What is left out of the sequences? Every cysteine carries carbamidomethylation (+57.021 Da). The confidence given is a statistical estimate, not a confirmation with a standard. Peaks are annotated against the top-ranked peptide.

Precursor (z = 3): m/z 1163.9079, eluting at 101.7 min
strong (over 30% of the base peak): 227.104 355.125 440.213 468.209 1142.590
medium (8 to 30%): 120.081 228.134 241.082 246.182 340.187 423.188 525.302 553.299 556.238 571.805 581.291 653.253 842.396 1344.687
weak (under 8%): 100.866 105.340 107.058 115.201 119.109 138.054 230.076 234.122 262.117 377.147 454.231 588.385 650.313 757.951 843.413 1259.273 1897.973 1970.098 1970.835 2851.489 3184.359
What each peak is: 246.182 y2 +VK | 1142.590 y10 | 571.805 y10^2 | 1344.687 y12 +TT | 241.082 b2 +(-17.03)-QE | 355.125 b3 +N | 468.209 b4 +I | 581.291 b5 +I | 842.396 b7 +NF | 440.213 a4 | 553.299 a5 | 227.104 int PE | 228.134 int NI | 230.076 int DN | 234.122 int NF-CO | 262.117 int NF | 340.187 int PEI | 377.147 int DNF | 454.231 int PEIN | 556.238 int PSQNE | 120.081 immonium F
Peptide: (-17.03)-QENIINFFEDNFVPEINVTTPSQNEVLEVK [90%]
Mods: cyclisation to pyroglutamate on the N-terminus
Theoretical neutral mass: 3488.6987 Da
Precursor mass error: +0.9 ppm
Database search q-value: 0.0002
Precursor neutral mass: 3488.702 Da

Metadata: Sample source (organism): Mus musculus. Experimental condition: strain: C57BL/6J; material: hippocampus; time: 7 days after status epilepticus induction. Enzyme: trypsin. Which instrument? Q Exactive.